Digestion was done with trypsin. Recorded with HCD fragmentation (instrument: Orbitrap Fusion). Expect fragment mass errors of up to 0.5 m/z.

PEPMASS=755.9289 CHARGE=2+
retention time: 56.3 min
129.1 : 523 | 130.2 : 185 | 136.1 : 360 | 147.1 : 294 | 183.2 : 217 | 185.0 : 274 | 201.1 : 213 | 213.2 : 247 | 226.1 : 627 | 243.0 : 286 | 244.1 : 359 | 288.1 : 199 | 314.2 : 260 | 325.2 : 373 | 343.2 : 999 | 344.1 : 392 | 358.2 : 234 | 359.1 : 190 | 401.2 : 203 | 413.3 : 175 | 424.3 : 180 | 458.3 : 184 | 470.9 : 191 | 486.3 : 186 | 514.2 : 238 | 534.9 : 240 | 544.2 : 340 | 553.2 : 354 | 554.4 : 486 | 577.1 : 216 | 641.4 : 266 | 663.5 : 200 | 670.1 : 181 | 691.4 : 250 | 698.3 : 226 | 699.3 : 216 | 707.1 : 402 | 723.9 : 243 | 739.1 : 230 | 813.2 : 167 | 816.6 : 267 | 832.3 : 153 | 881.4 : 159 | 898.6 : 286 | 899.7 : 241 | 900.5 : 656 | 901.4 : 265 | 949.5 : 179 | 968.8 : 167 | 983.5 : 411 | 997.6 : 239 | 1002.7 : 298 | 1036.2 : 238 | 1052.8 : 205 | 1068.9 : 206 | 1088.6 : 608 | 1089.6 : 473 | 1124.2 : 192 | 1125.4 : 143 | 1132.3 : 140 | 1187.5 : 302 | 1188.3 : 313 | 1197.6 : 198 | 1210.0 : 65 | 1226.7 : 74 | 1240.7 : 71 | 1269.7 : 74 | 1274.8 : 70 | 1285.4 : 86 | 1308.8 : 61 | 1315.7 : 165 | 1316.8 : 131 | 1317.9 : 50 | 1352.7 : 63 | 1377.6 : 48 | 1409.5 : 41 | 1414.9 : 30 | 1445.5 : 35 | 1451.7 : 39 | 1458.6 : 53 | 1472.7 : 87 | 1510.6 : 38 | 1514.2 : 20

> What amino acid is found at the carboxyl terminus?
K (lysine).

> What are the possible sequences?
EALEAVEALVKNPK
Assignment confidence: 99%

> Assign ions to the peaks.
y1-H2O+	129.1
y1+	147.1
b2-H2O+	183.2
b2+	201.1
y2-H2O+	226.1
y2+	244.1
b3+	314.2
y3+	358.2
y4+	486.3
b5+	514.2
y10++	534.9
y13++	691.4
y6+	698.3
y8-NH3+	881.4
y8+	898.6
y9+	997.6
y10+	1068.9
y11+	1197.6

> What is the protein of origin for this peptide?
Cytoskeleton-associated protein 5-A (ckap5-a, Q9PT63), residues 297 to 310; number of other genes with the same peptide: 1.

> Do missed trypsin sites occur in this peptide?
Uncut after K11; total 1.